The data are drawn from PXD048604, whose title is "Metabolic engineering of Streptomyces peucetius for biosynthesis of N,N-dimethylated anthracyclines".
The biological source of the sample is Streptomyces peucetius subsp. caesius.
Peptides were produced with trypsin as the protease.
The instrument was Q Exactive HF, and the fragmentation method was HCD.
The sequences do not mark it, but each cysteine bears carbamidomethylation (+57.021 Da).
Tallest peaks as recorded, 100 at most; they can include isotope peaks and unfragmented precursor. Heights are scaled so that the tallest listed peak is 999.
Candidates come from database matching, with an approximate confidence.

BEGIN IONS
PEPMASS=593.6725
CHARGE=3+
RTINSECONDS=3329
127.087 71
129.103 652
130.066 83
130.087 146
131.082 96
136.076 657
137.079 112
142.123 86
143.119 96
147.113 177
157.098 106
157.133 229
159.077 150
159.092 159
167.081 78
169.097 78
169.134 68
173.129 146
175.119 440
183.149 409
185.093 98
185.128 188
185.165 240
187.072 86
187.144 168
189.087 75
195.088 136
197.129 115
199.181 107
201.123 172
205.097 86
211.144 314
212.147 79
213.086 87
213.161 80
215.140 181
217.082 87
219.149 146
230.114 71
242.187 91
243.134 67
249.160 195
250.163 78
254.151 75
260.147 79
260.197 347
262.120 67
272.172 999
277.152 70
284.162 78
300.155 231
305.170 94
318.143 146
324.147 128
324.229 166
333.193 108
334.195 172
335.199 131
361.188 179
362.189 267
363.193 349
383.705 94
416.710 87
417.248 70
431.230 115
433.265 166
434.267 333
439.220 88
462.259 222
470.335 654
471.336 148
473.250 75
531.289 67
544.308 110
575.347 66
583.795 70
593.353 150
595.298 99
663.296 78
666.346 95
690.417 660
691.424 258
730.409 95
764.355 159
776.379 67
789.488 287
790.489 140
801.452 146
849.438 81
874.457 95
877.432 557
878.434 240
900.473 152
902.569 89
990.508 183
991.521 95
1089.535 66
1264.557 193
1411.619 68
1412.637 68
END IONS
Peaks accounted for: 147.113 y1 +K | 260.197 y2 +L | 187.144 y3++ +I | 470.335 y4 +P | 690.417 y6 +GY | 789.488 y7 +V | 902.569 y8 +L | 215.140 b2 +IT | 595.298 b5 +WHG | 877.432 b8 +PGQ | 439.220 b8++ | 990.508 b9 +L | 129.103 y1-H2O | 130.087 y1-NH3 | 242.187 y2-H2O | 197.129 b2-H2O | 849.438 a8 | 318.143 int. GYP | 324.229 int. PIL | 431.230 int. GYPI | 136.076 immonium Y | 159.092 immonium W | 137.079 immonium Y isotope | 471.336 y4 isotope | 691.424 y6 isotope | 790.489 y7 isotope | 878.434 b8 isotope
Likeliest peptide: ITWHGPGQLVGYPILK
Certainty: 99%
Other candidates: n/a
Modifications: none
Precursor error: +4.3 ppm
Explained intensity: 39%
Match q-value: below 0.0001
Protein: Octanoyltransferase (lipB, A0ABY6I425)
Organism: Streptomyces peucetius